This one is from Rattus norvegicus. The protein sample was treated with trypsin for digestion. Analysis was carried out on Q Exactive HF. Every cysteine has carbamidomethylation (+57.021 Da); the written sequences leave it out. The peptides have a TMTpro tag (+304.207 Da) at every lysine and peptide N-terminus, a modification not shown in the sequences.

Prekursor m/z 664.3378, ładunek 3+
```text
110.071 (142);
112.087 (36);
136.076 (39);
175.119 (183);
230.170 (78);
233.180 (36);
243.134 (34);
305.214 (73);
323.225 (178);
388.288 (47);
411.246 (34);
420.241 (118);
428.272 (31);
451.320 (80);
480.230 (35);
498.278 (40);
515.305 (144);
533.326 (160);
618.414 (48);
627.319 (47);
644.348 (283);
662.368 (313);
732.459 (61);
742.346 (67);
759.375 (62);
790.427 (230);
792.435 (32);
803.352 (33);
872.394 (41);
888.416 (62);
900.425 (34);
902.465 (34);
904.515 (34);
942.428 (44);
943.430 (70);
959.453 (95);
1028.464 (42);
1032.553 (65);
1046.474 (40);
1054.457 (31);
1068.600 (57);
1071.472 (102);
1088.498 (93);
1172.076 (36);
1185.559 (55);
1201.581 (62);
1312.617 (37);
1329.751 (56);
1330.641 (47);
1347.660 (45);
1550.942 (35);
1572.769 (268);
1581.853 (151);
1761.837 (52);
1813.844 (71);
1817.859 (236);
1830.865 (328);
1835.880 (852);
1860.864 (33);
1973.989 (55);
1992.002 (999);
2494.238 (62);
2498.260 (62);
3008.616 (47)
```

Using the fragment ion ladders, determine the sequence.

Precursor record: m/z 664.3378 | charge 3+ | neutral mass 1989.992 Da.

y-ion series, C-terminus onward, starting at 19.018 (water plus a proton):
y1 175.119: +156.101 = R
y3 428.272: +253.153 = possibly P + R
y4 515.305: +87.033 = S
y5 644.348: +129.043 = E
y6 759.375: +115.027 = D
y7 888.416: +129.041 = E
y8 959.453: +71.037 = A
y9 1088.498: +129.045 = E
y10 1201.581: +113.083 = L/I
Remainder from the last y ion to MH+: 789.42 = a stretch of undetermined residues

b ions in order from the N-terminus, measured from a proton (1.007):
b1 420.241: +419.234 = D with the terminal +304.21
b2 533.326: +113.085 = L/I
b3 662.368: +129.042 = E
b4 790.427: +128.059 = Q
b6 1032.553: +242.126 = possibly E + L/I
b ion 1347.660: +315.107 = possibly E + W

Together the steps give DLEQLEAEDES[gap 253.153]R, with each open stretch written as its mass. Mass does not tell L from I, so L stands for either.

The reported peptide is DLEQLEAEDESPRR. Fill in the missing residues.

- PR: calculated 253.154, observed 253.153
Total: 1989.993 Da calculated, 1989.992 Da from the precursor.

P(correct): 0.99
Peaks accounted for: imm. R-17 = 112.09; y1 = 175.12; tag ion = 305.21; y3-17 = 411.25; b1 = 420.24; y3 = 428.27; y8^2 = 480.23; y4-17 = 498.28; y4 = 515.31; b2 = 533.33; y5-17 = 627.32; y5 = 644.35; b3 = 662.37; y6-17 = 742.35; y6 = 759.38; b4 = 790.43; y7 = 888.42; y8-17 = 942.43; y8 = 959.45; b6 = 1032.55; y9-17 = 1071.47; y9 = 1088.50; y10 = 1201.58; y11-17 = 1312.62; b9-17 = 1330.64; b9 = 1347.66